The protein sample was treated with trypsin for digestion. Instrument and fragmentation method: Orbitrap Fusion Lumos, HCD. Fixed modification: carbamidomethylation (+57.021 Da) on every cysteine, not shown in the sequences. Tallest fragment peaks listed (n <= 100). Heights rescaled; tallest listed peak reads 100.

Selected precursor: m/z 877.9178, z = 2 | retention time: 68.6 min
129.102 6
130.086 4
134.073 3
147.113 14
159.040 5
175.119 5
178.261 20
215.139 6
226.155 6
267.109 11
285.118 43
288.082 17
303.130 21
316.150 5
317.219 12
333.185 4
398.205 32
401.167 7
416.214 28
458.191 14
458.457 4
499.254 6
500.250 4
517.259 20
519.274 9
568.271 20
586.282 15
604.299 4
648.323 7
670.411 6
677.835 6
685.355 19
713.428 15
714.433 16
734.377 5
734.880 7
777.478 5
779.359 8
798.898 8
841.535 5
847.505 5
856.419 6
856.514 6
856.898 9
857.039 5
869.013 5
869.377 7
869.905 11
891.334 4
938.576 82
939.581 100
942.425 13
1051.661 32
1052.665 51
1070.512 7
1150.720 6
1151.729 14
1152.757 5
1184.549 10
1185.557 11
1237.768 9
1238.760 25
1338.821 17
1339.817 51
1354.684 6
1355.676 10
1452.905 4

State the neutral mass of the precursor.
Mass (neutral) 1753.821 Da, computed as (m/z − 1.00728) × 2.

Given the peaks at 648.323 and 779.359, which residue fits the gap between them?
The gap comes to 131.036. The residue that fits is methionine (M), residue mass 131.040.

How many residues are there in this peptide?
A total of 15 residues.

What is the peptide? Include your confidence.
(carb)-DELGLNKYMESDGIK - good

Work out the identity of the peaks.
ion	m/z
y1-H2O	129.102
y1-NH3	130.086
y1	147.113
b1	159.040
b2	288.082
y3	317.219
b7-H2O 2+	398.205
b3	401.167
b4	458.191
y5	519.274
y6	648.323
y12 2+	677.835
y13 2+	734.377
y13 2+ 13C	734.880
y7	779.359
y14 2+	798.898
y8	942.425
y9	1070.512
y10	1184.549
y10 13C	1185.557
y12	1354.684

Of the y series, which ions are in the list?
y1, y3, y5, y6, y7, y8, y9, y10, y12, y13 and y14.

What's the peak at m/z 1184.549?
m/z 1184.549 is identified as y10, representing the last 10 residues (NKYMESDGIK), charge 1+.